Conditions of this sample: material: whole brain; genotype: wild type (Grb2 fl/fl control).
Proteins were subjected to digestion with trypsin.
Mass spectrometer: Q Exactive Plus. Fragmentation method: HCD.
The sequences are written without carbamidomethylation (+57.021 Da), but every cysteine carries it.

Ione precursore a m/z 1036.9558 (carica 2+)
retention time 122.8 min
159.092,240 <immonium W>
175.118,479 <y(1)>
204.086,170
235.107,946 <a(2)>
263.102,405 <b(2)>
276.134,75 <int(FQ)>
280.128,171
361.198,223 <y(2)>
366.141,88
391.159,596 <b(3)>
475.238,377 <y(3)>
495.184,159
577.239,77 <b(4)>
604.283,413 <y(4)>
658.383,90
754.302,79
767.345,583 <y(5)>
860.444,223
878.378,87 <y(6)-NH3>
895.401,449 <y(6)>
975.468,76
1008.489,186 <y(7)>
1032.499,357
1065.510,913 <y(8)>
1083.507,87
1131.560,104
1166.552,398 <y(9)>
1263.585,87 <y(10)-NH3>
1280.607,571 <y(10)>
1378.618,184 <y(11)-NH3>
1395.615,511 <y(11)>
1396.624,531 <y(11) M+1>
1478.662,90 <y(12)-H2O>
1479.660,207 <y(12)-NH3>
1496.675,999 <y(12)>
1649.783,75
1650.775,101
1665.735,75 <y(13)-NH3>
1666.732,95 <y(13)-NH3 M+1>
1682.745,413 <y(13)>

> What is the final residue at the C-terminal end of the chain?
R (arginine).

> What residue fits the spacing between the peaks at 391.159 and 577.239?
The distance between the peaks is 186.080, which fits the residue mass of tryptophan (W), 186.079.

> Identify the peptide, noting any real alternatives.
DFQWTDNTGLQYENWR
ID confidence: almost certain

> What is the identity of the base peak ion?
The peak at m/z 1496.675 comes from y(12), that is, the last 12 residues (TDNTGLQYENWR), charge 1+.

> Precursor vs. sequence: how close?
Error in ppm: -2.6 (calculated m/z 1036.9585).

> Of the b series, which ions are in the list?
b2, b3 and b4.